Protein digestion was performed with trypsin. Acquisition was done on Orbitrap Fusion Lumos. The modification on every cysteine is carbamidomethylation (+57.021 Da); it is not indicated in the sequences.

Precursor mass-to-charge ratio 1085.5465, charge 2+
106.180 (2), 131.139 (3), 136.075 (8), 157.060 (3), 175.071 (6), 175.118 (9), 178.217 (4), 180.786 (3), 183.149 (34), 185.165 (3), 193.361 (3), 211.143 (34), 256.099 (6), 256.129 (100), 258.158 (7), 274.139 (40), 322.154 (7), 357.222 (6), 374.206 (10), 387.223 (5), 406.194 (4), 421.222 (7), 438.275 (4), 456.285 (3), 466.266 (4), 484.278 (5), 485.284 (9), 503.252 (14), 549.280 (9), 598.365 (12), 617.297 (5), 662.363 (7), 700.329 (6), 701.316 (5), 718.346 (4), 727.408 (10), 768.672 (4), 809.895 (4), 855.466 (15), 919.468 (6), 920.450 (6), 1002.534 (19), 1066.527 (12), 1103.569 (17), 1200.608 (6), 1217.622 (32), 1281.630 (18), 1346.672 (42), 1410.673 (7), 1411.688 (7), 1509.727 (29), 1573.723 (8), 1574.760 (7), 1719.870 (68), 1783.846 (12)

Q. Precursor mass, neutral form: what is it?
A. Result 2169.078 Da; calc: (m/z − 1.00728) × 2.

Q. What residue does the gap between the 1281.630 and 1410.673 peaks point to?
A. The spacing comes out at 129.043. That corresponds to glutamate (E), residue mass 129.043.

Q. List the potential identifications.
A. SSVLPLYENTFQELQVM[Oxidation]R
Chance of being right: 99%

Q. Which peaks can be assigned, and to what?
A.
mz,ion
256.129,b3-H2O
1719.870,y14-CH4SO
1346.672,y11-CH4SO
274.139,b3
1217.622,y10-CH4SO
1509.727,y12-CH4SO
1002.534,y8-CH4SO
1281.630,y10
855.466,y7-CH4SO
503.252,int. PLYE
1066.527,y8
1783.846,y14
598.365,y5-CH4SO
374.206,int. PLY
727.408,y6-CH4SO
549.280,y4
175.118,y1
485.284,y4-CH4SO
1573.723,y12
136.075,imm(Y)
662.363,y5
322.154,y2
421.222,y3
1411.688,y11 isotope
1410.673,y11
258.158,y2-CH4SO
919.468,y7
175.071,b2
357.222,y3-CH4SO
484.278,b5
387.223,b4
406.194,int. LYE
466.266,b5-H2O
157.060,b2-H2O
456.285,a5

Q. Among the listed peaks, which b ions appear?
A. b2, b3, b4 and b5.

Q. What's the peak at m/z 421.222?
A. The ion y3 gives the peak at m/z 421.222; it corresponds to the last 3 residues (VMR), charge 1+.

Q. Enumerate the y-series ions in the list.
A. y1, y2, y3, y4, y5, y7, y8, y10, y11, y12 and y14.

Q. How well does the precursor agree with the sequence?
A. The computed m/z is 1085.5461; the error is therefore +0.4 ppm.